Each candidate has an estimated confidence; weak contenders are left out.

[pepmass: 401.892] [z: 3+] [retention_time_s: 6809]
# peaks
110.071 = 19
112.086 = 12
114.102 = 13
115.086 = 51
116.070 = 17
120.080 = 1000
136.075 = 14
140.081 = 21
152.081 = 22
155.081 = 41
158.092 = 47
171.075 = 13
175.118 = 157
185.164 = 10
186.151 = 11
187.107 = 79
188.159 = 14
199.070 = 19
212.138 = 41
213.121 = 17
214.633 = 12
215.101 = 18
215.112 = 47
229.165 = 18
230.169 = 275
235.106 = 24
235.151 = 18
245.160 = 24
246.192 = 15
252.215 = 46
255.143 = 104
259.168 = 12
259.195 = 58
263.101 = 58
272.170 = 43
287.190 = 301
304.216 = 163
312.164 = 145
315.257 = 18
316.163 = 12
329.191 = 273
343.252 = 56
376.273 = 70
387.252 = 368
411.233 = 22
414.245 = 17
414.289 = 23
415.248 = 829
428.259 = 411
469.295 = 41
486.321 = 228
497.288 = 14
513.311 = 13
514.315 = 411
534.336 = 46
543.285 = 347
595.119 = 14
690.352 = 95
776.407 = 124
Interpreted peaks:
m/z 120.080: F immonium
m/z 415.248: b2
m/z 514.315: b3
m/z 428.259: y4
m/z 387.252: a2
m/z 543.285: y5
m/z 287.190: b1
m/z 230.169: intact tag
m/z 329.191: y3
m/z 486.321: a3
m/z 175.118: y1
m/z 312.164: y3-NH3
m/z 776.407: b5
m/z 255.143: y2-NH3
m/z 690.352: y6
m/z 187.107: internal-DV-CO
m/z 259.195: a1
m/z 263.101: internal-FD
m/z 158.092: y1-NH3
m/z 272.170: y2
m/z 155.081: internal-GP
m/z 235.106: internal-FD-CO
m/z 411.233: y4-NH3
m/z 215.101: internal-DV
m/z 497.288: b3-NH3
m/z 112.086: R-NH3 immonium
m/z 214.633: y4++
Putative IDs:
* [TMT6plex]-GQVFDVGPR (very strong)
Modifications: a TMT 6/10/11-plex tag on the N-terminus
Elemental formula: C51[13C]4H87N14[15N]O15
Bonds covered: 8 of 8
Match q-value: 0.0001
Measured neutral mass: 1202.654 Da
Order taken from the database: none

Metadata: The study's record names Mus musculus and Rattus norvegicus. Peptides were generated by digestion with trypsin. Instrument used: Q Exactive HF.